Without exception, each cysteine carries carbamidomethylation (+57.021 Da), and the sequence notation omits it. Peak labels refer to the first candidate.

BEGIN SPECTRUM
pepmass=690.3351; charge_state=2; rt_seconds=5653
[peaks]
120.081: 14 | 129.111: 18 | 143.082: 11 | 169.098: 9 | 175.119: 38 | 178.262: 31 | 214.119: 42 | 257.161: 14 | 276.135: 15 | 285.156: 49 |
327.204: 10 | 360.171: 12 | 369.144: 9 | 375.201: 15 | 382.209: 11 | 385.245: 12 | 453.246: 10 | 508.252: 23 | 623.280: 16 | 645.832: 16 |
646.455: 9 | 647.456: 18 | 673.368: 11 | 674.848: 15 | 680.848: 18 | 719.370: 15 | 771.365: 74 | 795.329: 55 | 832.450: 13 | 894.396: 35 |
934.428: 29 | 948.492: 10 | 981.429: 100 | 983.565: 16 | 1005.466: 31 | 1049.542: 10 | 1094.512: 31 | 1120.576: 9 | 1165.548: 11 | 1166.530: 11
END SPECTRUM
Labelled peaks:
120.081  imm. F
175.119  y1+
276.135  b3+
375.201  b4+
771.365  y7+
934.428  y8+
1005.466  b10+
Ranking:
1. GAFVAYPSPDEAR - 95%
Explained intensity: 24%
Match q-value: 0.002
Species: Rhizobium etli
Observed mass: 1378.656 Da
Looks chimeric with: AAAAISVGDDGFER, charge 2, m/z 689.83; its peaks: b2+ 143.082, b3+ 214.119, b4+ 285.156, y4+ 508.252, y5+ 623.280, y7+ 795.329, y8+ 894.396, y9+ 981.429, y10+ 1094.512, y11+ 1165.548

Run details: Organism: Rhizobium etli CFN 42. Recorded for this sample: strain: CFN42; material: free-living cells; setting: free-living culture; time: 6 h growth; medium: minimal medium with ammonium chloride and succinate. The digestion used trypsin. Acquisition: HCD on LTQ.